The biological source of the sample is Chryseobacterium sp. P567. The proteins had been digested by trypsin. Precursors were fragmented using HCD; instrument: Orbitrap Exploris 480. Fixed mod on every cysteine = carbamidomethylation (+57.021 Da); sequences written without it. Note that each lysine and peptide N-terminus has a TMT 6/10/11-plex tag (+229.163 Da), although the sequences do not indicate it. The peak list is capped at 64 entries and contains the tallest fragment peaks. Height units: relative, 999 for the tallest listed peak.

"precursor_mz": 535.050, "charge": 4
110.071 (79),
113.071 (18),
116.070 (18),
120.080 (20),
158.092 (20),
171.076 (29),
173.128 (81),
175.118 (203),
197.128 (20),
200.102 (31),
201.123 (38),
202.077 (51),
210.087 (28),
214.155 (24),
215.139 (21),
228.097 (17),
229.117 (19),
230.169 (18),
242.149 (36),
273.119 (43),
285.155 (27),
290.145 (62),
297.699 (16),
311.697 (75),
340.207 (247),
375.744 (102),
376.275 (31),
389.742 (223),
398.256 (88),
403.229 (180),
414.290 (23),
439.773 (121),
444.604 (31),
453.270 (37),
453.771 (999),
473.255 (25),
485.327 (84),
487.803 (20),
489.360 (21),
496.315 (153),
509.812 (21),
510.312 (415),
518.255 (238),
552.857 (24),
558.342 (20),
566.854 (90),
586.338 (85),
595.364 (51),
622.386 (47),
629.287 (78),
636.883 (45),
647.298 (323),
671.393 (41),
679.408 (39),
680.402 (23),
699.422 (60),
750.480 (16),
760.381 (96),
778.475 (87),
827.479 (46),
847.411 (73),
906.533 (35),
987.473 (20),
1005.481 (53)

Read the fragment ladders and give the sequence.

The precursor's neutral mass is 2136.171 Da, given m/z 535.050 and charge 4+.

y ions in order from the C-terminus, measured from water plus a proton (19.018):
y1 175.118: +156.100 = R
y2 290.145: +115.027 = D
y3 403.229: +113.084 = L/I
y4 518.255: +115.026 = D
y5 647.298: +129.043 = E
y6 760.381: +113.083 = L/I
y7 847.411: +87.030 = S
y9 1005.481: +158.070 = a gap consistent with A + S, or G + T
Last y ion to MH+: 1131.70 = a gap, left open

b ions in order from the N-terminus, measured from a proton (1.007):
b2 414.290: +413.283 = a gap consistent with A + L/I, after taking off the terminal +229.16
b3 485.327: +71.037 = A
b4 622.386: +137.059 = H
b5 679.408: +57.022 = G
b6 778.475: +99.067 = V
b7 906.533: +128.058 = Q

The complement of y 1005.481 lies 226.17 from b 906.533: a mass that would fit L/I + L/I

Together the steps give [413.283 Da]AHGVQ[226.17 Da][158.070 Da]SLEDLDR, with each open stretch written as its mass. Any L could be I.

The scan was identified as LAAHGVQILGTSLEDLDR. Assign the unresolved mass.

(tmt)-LA weighs 413.284, for the gap of 413.283.
IL weighs 226.168, for the gap of 226.17.
GT weighs 158.069, for the gap of 158.070.
The peptide's calculated mass is 2136.174 Da.

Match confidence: 0.99
Marked peaks: {"110.071": "imm H", "158.092": "y(1)-17", "173.128": "internal SL-28", "175.118": "y(1)", "201.123": "internal SL", "214.155": "internal QI-28", "229.117": "internal DL", "230.169": "tag ion", "242.149": "internal QI", "273.119": "y(2)-17", "285.155": "internal GVQ", "290.145": "y(2)", "311.697": "b(4)(2+)", "340.207": "b(5)(2+)", "389.742": "b(6)(2+)", "403.229": "y(3)", "414.290": "b(2)", "453.771": "b(7)(2+)", "485.327": "b(3)", "510.312": "b(8)(2+)", "518.255": "y(4)", "558.342": "b(9)-17(2+)", "566.854": "b(9)(2+)", "595.364": "b(10)(2+)", "622.386": "b(4)", "629.287": "y(5)-18", "636.883": "b(11)-18(2+)", "647.298": "y(5)", "679.408": "b(5)", "680.402": "b(12)-18(2+)", "750.480": "a(6)", "760.381": "y(6)", "778.475": "b(6)", "847.411": "y(7)", "906.533": "b(7)", "987.473": "y(9)-18", "1005.481": "y(9)"}